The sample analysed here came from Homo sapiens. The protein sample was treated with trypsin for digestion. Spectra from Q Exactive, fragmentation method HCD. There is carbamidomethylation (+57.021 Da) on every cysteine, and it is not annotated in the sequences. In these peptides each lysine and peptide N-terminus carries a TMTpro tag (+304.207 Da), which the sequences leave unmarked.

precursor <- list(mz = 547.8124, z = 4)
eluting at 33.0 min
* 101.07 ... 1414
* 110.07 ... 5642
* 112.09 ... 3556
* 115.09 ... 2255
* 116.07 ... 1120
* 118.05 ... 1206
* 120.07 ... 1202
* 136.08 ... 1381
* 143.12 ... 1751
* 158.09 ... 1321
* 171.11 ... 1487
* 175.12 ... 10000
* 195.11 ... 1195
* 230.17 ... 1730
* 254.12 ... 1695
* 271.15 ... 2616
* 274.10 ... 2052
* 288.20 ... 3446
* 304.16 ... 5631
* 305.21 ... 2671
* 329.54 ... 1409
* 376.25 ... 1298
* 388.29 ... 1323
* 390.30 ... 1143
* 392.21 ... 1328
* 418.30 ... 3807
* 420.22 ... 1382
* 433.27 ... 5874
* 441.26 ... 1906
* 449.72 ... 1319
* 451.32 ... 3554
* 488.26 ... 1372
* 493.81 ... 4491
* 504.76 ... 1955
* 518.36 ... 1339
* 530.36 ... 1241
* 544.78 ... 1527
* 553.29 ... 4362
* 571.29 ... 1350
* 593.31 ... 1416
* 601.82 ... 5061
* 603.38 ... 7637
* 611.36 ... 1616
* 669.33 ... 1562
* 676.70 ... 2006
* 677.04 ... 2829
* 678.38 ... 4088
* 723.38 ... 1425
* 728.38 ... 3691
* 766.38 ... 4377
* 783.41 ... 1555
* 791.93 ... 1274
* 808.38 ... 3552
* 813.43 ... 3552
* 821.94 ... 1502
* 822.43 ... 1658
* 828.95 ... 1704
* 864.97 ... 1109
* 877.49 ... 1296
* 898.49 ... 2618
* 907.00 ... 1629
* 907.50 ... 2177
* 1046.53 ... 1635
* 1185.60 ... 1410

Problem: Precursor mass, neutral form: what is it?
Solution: 2187.220 Da, from (m/z − 1.00728) × 4.

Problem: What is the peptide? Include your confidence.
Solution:
#1 AGLGLGGRPPPQPPREER 0.99

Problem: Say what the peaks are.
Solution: y1 = 175.12, b4 = 603.38, b2 = 433.27, y2 = 304.16, y10^2+ = 601.82, b8^2+ = 493.81, y6-NH3 = 766.38, y9^2+ = 553.29, y13-NH3^2+ = 728.38, immonium R-NH3 = 112.09, y15-NH3^2+ = 813.43, cleaved tag = 305.21, y17-NH3^2+ = 898.49, int. GGR = 271.15, y17^2+ isotope = 907.50, y8^2+ = 504.76, int. GL-CO = 143.12, y17^2+ = 907.00, y5-NH3 = 669.33, y6 = 783.41, y9-NH3^2+ = 544.78, y15^2+ = 821.94, int. GL = 171.11, y10-NH3^2+ = 593.31, immonium Q = 101.07, y10-NH3 = 1185.60, int. PPPQ = 420.22, y4-H2O = 571.29, a3 = 518.36, y6^2+ = 392.21, y1-NH3 = 158.09, b1 = 376.25, int. PP = 195.11

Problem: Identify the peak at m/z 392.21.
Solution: mz=392.21; ion=y6^2+; description=the last 6 residues (PPREER), charge 2+

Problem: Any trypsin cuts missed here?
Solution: 1 skipped, after R15.

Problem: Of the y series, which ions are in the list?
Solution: y1, y2, y6, y8, y9, y10, y15 and y17.

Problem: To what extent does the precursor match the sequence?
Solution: The error is +0.4 ppm relative to the theoretical m/z of 547.8122.